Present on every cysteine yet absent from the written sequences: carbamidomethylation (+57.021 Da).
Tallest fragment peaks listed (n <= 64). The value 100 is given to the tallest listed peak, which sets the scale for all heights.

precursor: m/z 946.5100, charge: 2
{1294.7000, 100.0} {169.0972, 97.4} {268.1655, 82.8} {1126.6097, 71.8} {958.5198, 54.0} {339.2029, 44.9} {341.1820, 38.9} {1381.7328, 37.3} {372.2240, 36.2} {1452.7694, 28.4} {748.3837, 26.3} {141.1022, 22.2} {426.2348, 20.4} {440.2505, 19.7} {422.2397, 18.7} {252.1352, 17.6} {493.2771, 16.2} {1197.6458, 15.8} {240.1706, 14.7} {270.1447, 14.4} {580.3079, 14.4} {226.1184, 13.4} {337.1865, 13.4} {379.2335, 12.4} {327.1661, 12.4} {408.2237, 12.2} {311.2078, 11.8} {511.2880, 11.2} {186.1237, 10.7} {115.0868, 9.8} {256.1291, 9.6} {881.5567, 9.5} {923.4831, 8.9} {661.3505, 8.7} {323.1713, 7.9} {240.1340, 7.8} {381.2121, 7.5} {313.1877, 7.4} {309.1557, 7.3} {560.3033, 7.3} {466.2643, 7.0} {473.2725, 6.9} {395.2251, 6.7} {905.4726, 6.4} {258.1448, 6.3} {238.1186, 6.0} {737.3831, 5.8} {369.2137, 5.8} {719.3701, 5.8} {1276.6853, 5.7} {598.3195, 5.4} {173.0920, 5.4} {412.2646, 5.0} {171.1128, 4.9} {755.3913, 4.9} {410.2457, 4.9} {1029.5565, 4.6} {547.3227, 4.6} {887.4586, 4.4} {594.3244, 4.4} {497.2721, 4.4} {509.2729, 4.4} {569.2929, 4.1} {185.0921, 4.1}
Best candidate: ATPAVASPAPAPISTSTPQK
Match confidence: 0.99
Competing matches: none found
Mods: none
Formula: C83H138N22O28
Mass error: +0.2 ppm
Backbone bonds with an ion: 15 of 19
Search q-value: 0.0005
From protein: Host cell factor 1 (LOC118270951, A0A2H1WX93)
Species: Spodoptera frugiperda
Observed mass: 1891.005 Da
Stretches of unproven order: A1-T2, P12-I13, P18-K20
Fragment matches:
ion	m/z
internal-PA-CO	141.10
internal-PA	169.10
internal-AV	171.11
b2	173.09
internal-SP	185.09
internal-PQ	226.12
internal-ASP-H2O	238.12
internal-APA	240.13
b3-H2O	252.14
internal-ASP	256.13
y2-NH3	258.14
internal-PAV	268.17
b3	270.14
internal-TPQ-H2O	309.16
a4	313.19
b4-H2O	323.17
internal-TPQ	327.17
internal-PAPA	337.19
internal-PAVA	339.20
b4	341.18
internal-TPAV	369.21
y3	372.22
internal-PAPI	379.23
b5-H2O	422.24
internal-PAVAS	426.23
b5	440.25
internal-PAPIS	466.26
y4	473.27
b6-H2O	493.28
b6	511.29
internal-PAPAPI	547.32
y5	560.30
b7-H2O	580.31
b7	598.32
y6	661.35
y7	748.38
y9	958.52
y10	1029.56
y11	1126.61
y12	1197.65
y13-H2O	1276.69
y13	1294.70
y14	1381.73
y15	1452.77

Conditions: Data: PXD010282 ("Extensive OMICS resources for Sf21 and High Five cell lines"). The study's record names Spodoptera frugiperda and Trichoplusia ni. Sample conditions: strain: Sf21; material: cells; extract: tryptic peptides, high pH reversed-phase prefractionated; method: MaxQuant Andromeda peak list, HCD FTMS. Cleavage enzyme: trypsin. Note that fragments of known charge are reported as if singly charged.